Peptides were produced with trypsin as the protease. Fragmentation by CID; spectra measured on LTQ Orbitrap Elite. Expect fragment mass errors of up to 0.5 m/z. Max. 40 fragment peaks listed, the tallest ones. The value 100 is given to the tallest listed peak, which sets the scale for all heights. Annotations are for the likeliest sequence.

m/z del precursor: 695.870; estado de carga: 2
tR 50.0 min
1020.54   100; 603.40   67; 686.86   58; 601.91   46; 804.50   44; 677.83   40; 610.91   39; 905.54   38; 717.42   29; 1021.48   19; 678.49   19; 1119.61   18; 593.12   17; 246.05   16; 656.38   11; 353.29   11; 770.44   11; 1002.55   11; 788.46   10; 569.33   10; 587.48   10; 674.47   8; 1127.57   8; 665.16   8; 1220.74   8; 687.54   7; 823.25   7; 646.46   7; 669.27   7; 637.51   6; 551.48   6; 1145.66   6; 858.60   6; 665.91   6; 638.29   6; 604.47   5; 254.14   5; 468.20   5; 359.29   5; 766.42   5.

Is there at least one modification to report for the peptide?
No.

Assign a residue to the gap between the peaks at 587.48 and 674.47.
Delta = 86.99; match: serine (S) (residue mass 87.03).

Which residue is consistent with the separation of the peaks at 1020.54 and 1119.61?
Taking the difference yields 99.07, in agreement with valine (V), residue mass 99.07.

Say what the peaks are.
y2 +AR = 246.05 | y3 +I = 359.29 | y5 +PF = 603.40 | y6 +N = 717.42 | y7 +S = 804.50 | y8 +T = 905.54 | y9 +D = 1020.54 | y10 +V = 1119.61 | y11 +T = 1220.74 | y11^2+ = 610.91 | b6 = 587.48 | b7 +S = 674.47 | b8 +N = 788.46 | b11 +PFI = 1145.66 | y9-H2O = 1002.55 | y10-H2O^2+ = 551.48 | y11-H2O^2+ = 601.91 | y12-H2O^2+ = 637.51 | b3-H2O = 254.14 | b4-H2O = 353.29 | b5-H2O = 468.20 | b6-H2O = 569.33 | b7-H2O = 656.38 | b8-H2O = 770.44 | b11-H2O = 1127.57 | precursor-H2O^2+ = 686.86 | y5 13C = 604.47 | y9 13C = 1021.48

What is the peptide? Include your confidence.
VATVDTSNPFIAR - 99%

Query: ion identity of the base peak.
m/z 1020.54 is labelled y9, which refers to the last 9 residues (DTSNPFIAR), charge 1+.

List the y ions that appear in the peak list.
y2, y3, y5, y6, y7, y8, y9, y10 and y11.

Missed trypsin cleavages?
No missed cleavages.